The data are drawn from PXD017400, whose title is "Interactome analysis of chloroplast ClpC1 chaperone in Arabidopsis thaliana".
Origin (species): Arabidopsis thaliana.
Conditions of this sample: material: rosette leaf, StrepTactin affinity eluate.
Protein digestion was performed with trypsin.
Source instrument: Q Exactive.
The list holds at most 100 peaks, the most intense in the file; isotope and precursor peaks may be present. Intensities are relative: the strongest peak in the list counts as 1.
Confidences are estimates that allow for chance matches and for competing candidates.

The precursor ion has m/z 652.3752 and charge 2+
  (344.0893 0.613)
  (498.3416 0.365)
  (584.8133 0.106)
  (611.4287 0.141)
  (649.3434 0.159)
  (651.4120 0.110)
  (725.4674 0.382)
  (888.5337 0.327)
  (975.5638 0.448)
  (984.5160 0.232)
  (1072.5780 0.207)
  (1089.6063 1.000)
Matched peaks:
  498.3416 y4
  611.4287 y5
  725.4674 y6
  888.5337 y7
  975.5638 y8
  1072.5780 y9-NH3
  1089.6063 y9
Candidates, best first:
  TLNSYNLPILR | 0.99
Modifications: none; Monoisotopic mass: 1302.7296 Da; Matched intensity: 70%; Source protein: 12S seed storage protein CRB (CRB, P15456); Taxon: Arabidopsis thaliana; Peptide ends: one end was not made by the enzyme; Residues whose order the peaks leave open: T1-L2, P8-R11